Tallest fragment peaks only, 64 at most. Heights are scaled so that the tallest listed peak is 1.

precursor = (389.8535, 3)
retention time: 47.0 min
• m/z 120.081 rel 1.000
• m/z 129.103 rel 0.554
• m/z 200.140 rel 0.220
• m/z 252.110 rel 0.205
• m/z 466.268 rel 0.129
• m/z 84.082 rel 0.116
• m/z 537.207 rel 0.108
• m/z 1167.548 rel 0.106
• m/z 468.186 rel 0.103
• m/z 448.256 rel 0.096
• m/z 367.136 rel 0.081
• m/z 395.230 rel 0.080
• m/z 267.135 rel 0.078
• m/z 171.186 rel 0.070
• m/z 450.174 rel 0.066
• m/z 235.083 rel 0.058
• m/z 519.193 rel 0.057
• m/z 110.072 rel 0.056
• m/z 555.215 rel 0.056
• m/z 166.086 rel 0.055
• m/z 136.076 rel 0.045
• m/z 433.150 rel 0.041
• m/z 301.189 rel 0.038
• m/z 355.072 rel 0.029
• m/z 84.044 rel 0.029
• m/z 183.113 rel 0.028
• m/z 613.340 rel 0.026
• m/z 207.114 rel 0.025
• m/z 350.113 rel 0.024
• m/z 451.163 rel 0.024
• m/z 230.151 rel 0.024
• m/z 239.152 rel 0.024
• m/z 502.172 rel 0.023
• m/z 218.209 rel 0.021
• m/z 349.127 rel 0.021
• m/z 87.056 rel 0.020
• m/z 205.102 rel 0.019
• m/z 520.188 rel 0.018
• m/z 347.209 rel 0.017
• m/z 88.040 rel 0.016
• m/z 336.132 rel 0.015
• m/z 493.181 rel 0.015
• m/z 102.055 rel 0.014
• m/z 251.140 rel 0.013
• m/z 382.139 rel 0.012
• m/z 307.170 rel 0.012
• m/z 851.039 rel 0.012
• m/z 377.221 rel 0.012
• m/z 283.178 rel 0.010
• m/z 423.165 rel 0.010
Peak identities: y1 +F 166.086, y2 +T 267.135, y3 +K 395.230, y4 +A 466.268, y5 +F 613.340, y5²⁺ 307.170, b2 +NH 252.110, b3 +D 367.136, b4 +T 468.186, b5 +S 555.215, y3-H2O 377.221, y4-H2O 448.256, b2-NH3 235.083, b3-H2O 349.127, b3-NH3 350.113, b4-H2O 450.174, b4-NH3 451.163, b5-H2O 537.207, a1 87.056, parent 1167.548, internal-AK 200.140, internal-KT 230.151, internal-AKT-H2O 283.178, internal-AKT 301.189, internal-FAK 347.209, K-NH3 immonium 84.082, D immonium 88.040, H immonium 110.072, F immonium 120.081
ID: NHDTSFAKTF
Probability: 99%
Alternative assignments: none found
Modified residues: none; Monoisotopic mass: 1166.5356 Da; Mass error: +2.6 ppm; Bond coverage: 8 of 9; Protein match: Serine/threonine-protein kinase Nek2 (NEK2, P51955); Protein positions: 167-176; Organism: Homo sapiens; Order not shown by the fragments: N1-H2

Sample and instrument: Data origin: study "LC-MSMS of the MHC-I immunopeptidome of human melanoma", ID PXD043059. Organism(s): Homo sapiens. Experimental condition: extract: MHC class I immunoprecipitated peptides. Take into account that no protease digestion was applied to these peptides. Spectrometer: orbitrap.